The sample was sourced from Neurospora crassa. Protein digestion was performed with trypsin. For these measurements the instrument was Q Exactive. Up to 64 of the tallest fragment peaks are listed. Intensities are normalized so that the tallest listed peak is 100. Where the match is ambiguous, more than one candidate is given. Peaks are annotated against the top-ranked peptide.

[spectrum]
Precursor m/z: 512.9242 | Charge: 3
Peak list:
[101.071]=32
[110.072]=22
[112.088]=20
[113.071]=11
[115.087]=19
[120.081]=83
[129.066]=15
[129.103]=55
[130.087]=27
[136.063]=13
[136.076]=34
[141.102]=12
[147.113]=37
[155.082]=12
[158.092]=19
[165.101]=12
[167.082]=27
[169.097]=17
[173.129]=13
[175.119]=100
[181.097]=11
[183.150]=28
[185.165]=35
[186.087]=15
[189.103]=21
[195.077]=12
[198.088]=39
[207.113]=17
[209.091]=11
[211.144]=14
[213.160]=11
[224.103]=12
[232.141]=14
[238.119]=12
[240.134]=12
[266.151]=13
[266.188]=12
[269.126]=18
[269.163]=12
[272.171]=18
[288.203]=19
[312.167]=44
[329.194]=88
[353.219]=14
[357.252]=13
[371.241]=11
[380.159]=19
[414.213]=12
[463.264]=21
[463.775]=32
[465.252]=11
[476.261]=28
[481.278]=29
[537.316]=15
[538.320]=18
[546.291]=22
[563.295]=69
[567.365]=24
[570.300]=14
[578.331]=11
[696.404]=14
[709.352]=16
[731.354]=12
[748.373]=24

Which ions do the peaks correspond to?
y1+ at 175.119, y3+ at 329.194, imm F at 120.081, y5+ at 563.295, y3-NH3+ at 312.167, a2+ at 185.165, imm Q at 101.071, b5-H3PO4+ at 481.278, y4+ at 476.261, y7+ at 748.373, imm R-NH3 at 112.088, y1-NH3+ at 158.092, y2+ at 232.141, y3++ at 165.101, y7-NH3+ at 731.354, b6-H3PO4+ at 578.331, b2+ at 213.160

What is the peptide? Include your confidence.
VIQS[Phospho]APLGQSFPGR (prob. 99%)

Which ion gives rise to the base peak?
The peak at m/z 175.119 is y1+: the last residue (R), charge 1+.

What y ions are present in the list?
y1, y2, y3, y4, y5 and y7.

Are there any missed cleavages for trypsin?
Zero missed sites.